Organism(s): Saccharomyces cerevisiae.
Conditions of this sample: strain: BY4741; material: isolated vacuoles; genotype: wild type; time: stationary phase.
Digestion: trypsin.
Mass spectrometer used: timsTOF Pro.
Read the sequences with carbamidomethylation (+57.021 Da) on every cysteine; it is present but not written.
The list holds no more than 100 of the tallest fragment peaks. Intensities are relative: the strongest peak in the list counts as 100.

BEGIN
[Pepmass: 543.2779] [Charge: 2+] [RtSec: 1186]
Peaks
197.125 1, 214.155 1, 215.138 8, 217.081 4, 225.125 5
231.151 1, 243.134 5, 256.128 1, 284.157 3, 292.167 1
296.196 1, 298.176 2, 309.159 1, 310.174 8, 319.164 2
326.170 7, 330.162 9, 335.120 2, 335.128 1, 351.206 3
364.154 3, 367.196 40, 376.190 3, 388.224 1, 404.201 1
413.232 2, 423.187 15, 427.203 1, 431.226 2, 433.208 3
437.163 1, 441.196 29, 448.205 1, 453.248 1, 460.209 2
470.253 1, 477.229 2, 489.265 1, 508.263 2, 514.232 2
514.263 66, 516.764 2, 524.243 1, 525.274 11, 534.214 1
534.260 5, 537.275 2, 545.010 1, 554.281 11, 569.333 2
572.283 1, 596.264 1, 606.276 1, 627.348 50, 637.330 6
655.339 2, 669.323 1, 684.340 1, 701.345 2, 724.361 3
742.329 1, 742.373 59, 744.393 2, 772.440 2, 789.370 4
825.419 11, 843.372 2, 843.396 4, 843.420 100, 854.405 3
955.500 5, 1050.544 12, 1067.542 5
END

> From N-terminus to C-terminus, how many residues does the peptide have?
9 residues in total.

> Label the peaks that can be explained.
310.174: y2 | 367.196: y3 | 514.263: y4 | 627.348: y5 | 742.373: y6 | 843.420: y7 | 243.134: b2 | 292.167: y2-H2O | 724.361: y6-H2O | 225.125: b2-H2O | 326.170: b3-H2O | 441.196: b4-H2O | 554.281: b5-H2O | 701.345: b6-H2O | 215.138: a2 | 217.081: internal TD | 330.162: internal LTD | 433.208: internal DLFG | 477.229: internal TDLF

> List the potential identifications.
{"ELTDLFGYK": "99%"}

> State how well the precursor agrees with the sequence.
A theoretical m/z of 543.2793 puts the error at -2.6 ppm.

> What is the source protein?
Protein SLM4 (SLM4, P38247), residues 152 to 160.

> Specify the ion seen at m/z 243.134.
The signal at m/z 243.134 is annotated b2: the first 2 residues (EL), charge 1+.

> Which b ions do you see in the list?
b2.